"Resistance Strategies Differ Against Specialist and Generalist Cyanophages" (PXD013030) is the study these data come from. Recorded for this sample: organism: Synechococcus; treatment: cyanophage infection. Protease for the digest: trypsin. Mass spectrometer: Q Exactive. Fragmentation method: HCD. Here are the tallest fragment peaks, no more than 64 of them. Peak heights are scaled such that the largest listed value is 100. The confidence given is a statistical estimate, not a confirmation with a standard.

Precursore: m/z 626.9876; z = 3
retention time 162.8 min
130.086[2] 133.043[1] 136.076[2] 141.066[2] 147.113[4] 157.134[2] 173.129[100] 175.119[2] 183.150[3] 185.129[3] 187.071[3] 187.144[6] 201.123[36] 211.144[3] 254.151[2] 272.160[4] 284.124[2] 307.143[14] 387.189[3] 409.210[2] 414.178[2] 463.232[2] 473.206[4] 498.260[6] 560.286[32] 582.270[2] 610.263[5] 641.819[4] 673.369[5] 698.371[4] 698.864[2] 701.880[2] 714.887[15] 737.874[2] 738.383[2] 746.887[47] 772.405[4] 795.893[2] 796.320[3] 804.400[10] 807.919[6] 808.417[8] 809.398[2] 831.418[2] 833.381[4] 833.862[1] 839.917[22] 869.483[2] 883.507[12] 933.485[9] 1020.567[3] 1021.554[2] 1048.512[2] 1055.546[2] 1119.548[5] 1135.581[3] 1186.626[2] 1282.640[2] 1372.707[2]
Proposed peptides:
1. SLADPLM[+15.9949]DHPLLPGVC[+57.0215]K (99%)
PTMs: oxidation on M7 and carbamidomethylation on C16; Molecular formula: C82H135N21O25S2; Monoisotopic mass: 1877.9379 Da; Error: +1.6 ppm; Bond coverage: 11 of 16; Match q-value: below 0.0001; Precursor neutral mass: 1877.941 Da
What each peak is:
- y1-NH3, 130.086
- imm(C(cam)), 133.043
- y1, 147.113
- int LA-CO, 157.134
- a2, 173.129
- int PL-CO, 183.150
- int LA, 185.129
- int AD, 187.071
- b2, 201.123
- int PL, 211.144
- b3-H2O, 254.151
- b3, 272.160
- int ADP, 284.124
- y2, 307.143
- b4, 387.189
- int PGVC[+57.0215], 414.178
- y4, 463.232
- int DPLM[+15.9949], 473.206
- y5, 560.286
- int PLM[+15.9949]DH, 610.263
- y11++, 641.819
- y6, 673.369
- y13-CH4SO++, 714.887
- y13-H2O++, 737.874
- y13++, 746.887
- y14-CH4SO++, 772.405
- y14-NH3++, 795.893
- y14++, 804.400
- y15-CH4SO++, 807.919
- y15-CH4SO++ isotope, 808.417
- y15++, 839.917
- y8, 883.507
- y9, 1020.567